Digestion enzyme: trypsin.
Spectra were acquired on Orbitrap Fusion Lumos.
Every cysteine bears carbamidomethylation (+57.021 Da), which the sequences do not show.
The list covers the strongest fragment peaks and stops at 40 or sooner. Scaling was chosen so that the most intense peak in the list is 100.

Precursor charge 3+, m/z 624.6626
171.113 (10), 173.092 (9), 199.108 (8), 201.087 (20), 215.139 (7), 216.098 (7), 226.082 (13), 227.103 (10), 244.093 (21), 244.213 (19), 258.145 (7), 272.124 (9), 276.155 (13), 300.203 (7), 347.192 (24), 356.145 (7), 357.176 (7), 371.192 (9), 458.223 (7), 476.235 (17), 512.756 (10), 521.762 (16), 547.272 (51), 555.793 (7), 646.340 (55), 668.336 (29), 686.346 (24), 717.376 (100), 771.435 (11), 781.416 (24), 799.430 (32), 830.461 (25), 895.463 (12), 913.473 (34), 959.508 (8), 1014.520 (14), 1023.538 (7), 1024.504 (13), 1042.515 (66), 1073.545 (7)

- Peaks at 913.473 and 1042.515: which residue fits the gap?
  The peaks are 129.042 apart, matching glutamate (E) with residue mass 129.043.

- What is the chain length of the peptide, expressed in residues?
  The peptide is 17 residues long.

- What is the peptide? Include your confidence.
  #1 EAIRDTINELAVAEAEK [99%]

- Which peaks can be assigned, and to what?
  171.113 int(AV), 173.092 a2, 201.087 b2, 215.139 int(TI), 216.098 int(NE-CO), 226.082 int(NE-H2O), 244.093 int(NE), 258.145 y2-H2O, 272.124 int(AEA), 276.155 y2, 347.192 y3, 357.176 int(INE), 371.192 int(AVAE), 458.223 y4-H2O, 476.235 y4, 512.756 b9-H2O 2+, 521.762 b9 2+, 547.272 y5, 646.340 y6, 668.336 b6-H2O, 686.346 b6, 717.376 y7, 771.435 a7, 781.416 b7-H2O, 799.430 b7, 830.461 y8, 895.463 b8-H2O, 913.473 b8, 959.508 y9, 1014.520 a9, 1024.504 b9-H2O, 1042.515 b9, 1073.545 y10